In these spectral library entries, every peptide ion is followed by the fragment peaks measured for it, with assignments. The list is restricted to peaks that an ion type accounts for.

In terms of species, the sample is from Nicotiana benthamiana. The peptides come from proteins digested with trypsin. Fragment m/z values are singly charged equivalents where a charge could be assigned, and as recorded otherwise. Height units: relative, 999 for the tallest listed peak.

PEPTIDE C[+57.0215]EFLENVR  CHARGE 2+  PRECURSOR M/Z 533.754
```text
120.081, 285 [immonium F]
133.043, 218 [a1+]
175.119, 343 [y1+]
262.085, 345 [a2+]
274.187, 104 [y2+]
290.080, 284 [b2+]
388.229, 76 [y3+]
437.149, 132 [b3+]
517.273, 303 [y4+]
630.356, 387 [y5+]
777.424, 999 [y6+]
906.466, 174 [y7+]
```
Probability correct: 99%

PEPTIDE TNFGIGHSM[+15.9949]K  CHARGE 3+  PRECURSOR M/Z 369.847
```text
110.071, 185 [immonium H]
120.081, 999 [immonium F]
129.102, 464 [y1-H2O+]
130.086, 152 [y1-NH3+]
147.113, 333 [y1+]
199.071, 98 [b2-NH3+]
216.098, 300 [b2+]
381.179, 163 [y3+]
511.263, 295 [y5-CH4SO+]
518.238, 171 [y4+]
575.260, 694 [y5+]
681.367, 341 [y7-CH4SO+]
688.345, 299 [y6+]
745.365, 716 [y7+]
828.437, 145 [y8-CH4SO+]
892.433, 220 [y8+]
989.449, 364 [y9-NH3+]
```
Probability correct: 99%